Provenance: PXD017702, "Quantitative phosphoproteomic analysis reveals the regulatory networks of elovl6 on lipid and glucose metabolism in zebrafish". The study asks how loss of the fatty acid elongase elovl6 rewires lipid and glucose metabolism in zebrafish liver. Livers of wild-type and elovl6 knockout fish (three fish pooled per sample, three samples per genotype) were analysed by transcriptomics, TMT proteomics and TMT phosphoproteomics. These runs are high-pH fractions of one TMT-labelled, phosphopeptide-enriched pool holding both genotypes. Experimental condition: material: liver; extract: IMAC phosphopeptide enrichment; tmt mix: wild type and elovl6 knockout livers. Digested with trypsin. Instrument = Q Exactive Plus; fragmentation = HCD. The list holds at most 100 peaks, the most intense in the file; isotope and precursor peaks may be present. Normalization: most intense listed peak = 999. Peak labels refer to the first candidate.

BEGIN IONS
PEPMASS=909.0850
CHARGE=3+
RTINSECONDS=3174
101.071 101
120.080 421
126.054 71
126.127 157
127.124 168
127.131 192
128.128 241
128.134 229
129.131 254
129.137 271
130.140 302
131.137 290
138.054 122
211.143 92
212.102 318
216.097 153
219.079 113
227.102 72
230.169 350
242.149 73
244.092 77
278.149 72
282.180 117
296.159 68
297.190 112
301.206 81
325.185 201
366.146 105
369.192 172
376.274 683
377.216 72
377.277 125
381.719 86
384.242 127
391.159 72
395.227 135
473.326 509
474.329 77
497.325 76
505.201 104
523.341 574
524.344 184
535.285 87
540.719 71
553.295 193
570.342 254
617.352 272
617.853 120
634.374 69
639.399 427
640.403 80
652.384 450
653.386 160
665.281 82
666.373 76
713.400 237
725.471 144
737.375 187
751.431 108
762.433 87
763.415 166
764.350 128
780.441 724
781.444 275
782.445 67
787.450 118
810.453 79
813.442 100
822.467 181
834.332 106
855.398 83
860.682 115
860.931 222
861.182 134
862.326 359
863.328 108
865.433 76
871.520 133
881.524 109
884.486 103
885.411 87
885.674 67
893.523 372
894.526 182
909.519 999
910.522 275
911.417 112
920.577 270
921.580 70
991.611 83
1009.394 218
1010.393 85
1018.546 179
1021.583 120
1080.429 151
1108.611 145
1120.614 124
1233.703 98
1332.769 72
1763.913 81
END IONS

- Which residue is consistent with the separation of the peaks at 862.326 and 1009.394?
  gap=147.068; residue=phenylalanine (F); residue mass=147.068

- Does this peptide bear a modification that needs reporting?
  Yes, it has a TMT 6/10/11-plex tag on the N-terminus, phosphorylation on T2, phosphorylation on S3, oxidation on M8 and a TMT 6/10/11-plex tag on K18.

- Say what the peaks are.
  y1 +K[+229.1629] 376.274
y2 +F 523.341
y3 +E 652.384
y4 +Q 780.441
y5 +I 893.523
y6 +Q 1021.583
y7 +S 1108.611
b1 +[+229.1629]-A 301.206
b5 862.326
b6 +F 1009.394
b7 +A 1080.429
y3-H2O 634.374
y4-H2O 762.433
y4-NH3 763.415
y4-H2O++ 381.719
b2-H3PO4 384.242
b4-H3PO4 665.281
b5-H3PO4 764.350
b6-H3PO4 911.417
a5 834.332
FAM[+15.9949] internal 366.146
FDQ internal 391.159
immonium Q 101.071
immonium F 120.080
tag ion 230.169
reporter ion 126.127
reporter ion 127.124
reporter ion 127.131
reporter ion 128.128
reporter ion 128.134
reporter ion 129.131
reporter ion 129.137
reporter ion 130.140
reporter ion 131.137
y1 isotope 377.277
y2 isotope 524.344
y3 isotope 653.386
y4 isotope 781.444
y4 2nd isotope 782.445
b5 isotope 863.328
y5 isotope 894.526
b6 isotope 1010.393

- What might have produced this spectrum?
  [+229.1629]-AT[+79.9663]S[+79.9663]NVFAM[+15.9949]FDQSQIQEFK[+229.1629]
Match probability: 0.99

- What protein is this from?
  Uncharacterized protein isoform X1 (myl9a, A0AC58IJP4), residues 19 to 36; the same sequence is also encoded elsewhere (other genes: 3).

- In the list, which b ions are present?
  b1, b5, b6 and b7.

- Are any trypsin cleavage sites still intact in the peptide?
  There are none.